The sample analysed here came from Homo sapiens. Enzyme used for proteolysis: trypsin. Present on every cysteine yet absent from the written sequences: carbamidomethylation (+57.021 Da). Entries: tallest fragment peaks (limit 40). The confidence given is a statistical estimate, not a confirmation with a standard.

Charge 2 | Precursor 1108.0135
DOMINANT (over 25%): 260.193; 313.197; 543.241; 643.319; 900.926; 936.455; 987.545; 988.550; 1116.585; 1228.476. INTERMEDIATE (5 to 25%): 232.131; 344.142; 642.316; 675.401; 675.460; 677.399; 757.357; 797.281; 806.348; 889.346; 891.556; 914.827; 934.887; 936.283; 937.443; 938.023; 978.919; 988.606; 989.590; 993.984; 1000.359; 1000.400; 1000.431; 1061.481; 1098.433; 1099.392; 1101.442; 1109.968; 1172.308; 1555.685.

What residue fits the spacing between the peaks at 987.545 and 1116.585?
The separation is 129.040, consistent with glutamate (E) at residue mass 129.043.

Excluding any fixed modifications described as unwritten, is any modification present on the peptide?
The answer is yes: phosphorylation on Y8.

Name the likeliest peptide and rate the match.
DDIAQVDY(ph)VEPSQNTISLK
Conf.: 0.99

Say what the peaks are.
[(260.193, "y2"), (344.142, "b3"), (543.241, "b5"), (642.316, "b6"), (675.401, "y6"), (900.926, "y15²⁺"), (936.455, "y16²⁺"), (987.545, "y9"), (1000.359, "b8"), (1116.585, "y10"), (1228.476, "b10"), (1555.685, "y13-H2O")]